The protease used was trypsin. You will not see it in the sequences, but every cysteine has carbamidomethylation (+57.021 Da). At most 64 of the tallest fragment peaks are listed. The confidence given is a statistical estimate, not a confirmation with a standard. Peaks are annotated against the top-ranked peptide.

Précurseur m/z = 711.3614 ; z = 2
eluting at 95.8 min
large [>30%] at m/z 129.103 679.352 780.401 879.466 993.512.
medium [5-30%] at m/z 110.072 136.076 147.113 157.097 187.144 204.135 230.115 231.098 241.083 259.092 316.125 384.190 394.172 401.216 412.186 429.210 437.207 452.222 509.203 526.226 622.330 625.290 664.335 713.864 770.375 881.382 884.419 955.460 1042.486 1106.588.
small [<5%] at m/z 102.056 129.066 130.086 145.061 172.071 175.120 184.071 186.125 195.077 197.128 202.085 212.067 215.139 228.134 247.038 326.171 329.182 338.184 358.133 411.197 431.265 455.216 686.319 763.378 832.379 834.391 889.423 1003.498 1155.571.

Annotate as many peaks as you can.
175.120 → y1 +R
338.184 → y2 +Y
452.222 → y3 +N
622.330 → y5 +GL
679.352 → y6 +G
780.401 → y7 +T
879.466 → y8 +V
993.512 → y9 +N
1106.588 → y10 +L
145.061 → b2 +GS
202.085 → b3 +G
316.125 → b4 +N
429.210 → b5 +L
763.378 → y7-NH3
184.071 → b3-H2O
411.197 → b5-H2O
412.186 → b5-NH3
526.226 → b6-NH3
625.290 → b7-NH3
401.216 → a5
172.071 → internal-GN
228.134 → internal-NL
329.182 → internal-TGGL
136.076 → imm(Y)

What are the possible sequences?
1. GSGNLNVTGGLNYR (high)

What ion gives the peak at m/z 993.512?
The peak at m/z 993.512 belongs to y9, i.e. the last 9 residues (NVTGGLNYR), charge 1+.

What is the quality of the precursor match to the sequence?
Referenced to the computed m/z of 711.3602, the error is +1.7 ppm.

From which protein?
Outer membrane beta-barrel protein (RGC53_07320, A0AAW8XEP3, Helicobacter pylori), residues 686 to 699; the same sequence is also encoded elsewhere (other genes: 36).

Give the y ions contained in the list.
y1, y2, y3, y5, y6, y7, y8, y9 and y10.